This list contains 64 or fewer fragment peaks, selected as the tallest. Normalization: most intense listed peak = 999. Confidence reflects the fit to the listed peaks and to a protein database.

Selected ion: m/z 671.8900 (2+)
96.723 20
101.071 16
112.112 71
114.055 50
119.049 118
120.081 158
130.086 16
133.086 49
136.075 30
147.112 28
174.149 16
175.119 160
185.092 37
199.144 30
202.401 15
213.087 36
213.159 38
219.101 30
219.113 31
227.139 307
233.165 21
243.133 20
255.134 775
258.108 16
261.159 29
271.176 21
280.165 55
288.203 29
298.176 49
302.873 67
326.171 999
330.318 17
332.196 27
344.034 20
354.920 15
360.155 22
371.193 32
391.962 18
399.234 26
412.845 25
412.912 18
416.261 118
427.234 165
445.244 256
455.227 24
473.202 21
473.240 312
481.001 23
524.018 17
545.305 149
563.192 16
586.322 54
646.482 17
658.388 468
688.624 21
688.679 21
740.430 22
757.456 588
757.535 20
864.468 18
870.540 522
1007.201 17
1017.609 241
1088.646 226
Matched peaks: 175.119 -> y1 +R, 288.203 -> y2 +L, 416.261 -> y3 +Q, 545.305 -> y4 +E, 658.388 -> y5 +L, 757.456 -> y6 +V, 870.540 -> y7 +L, 1017.609 -> y8 +F, 1088.646 -> y9 +A, 255.134 -> b2 +(+26)-LD, 326.171 -> b3 +A, 473.240 -> b4 +F, 586.322 -> b5 +L, 271.176 -> y2-NH3, 399.234 -> y3-NH3, 740.430 -> y6-NH3, 455.227 -> b4-H2O, 112.112 -> a1, 227.139 -> a2, 298.176 -> a3, 445.244 -> a4, 213.159 -> LV internal, 219.113 -> AF internal, 233.165 -> FL-CO internal, 243.133 -> LE internal, 258.108 -> EQ internal, 261.159 -> FL internal, 332.196 -> AFL internal, 371.193 -> LEQ internal, 101.071 -> immonium Q, 120.081 -> immonium F
Candidates:
  (+26)-LDAFLVLEQLR (90%)
Modifications: an acetaldehyde adduct on the N-terminus | Calculated mass: 1341.7656 Da | Matched intensity: 84% | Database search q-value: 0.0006 | Source protein: Myosin-11 (Myh11, O08638) | Order not shown by the fragments: L1-D2

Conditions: The origin of the sample is Mus musculus. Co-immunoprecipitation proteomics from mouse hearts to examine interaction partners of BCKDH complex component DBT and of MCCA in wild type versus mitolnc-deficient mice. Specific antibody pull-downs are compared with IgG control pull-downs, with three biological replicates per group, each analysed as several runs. The sample: genotype: wild type; treatment: IgG control pull-down. Proteins were digested with trypsin. The spectra come from Q Exactive, and fragmentation was by HCD.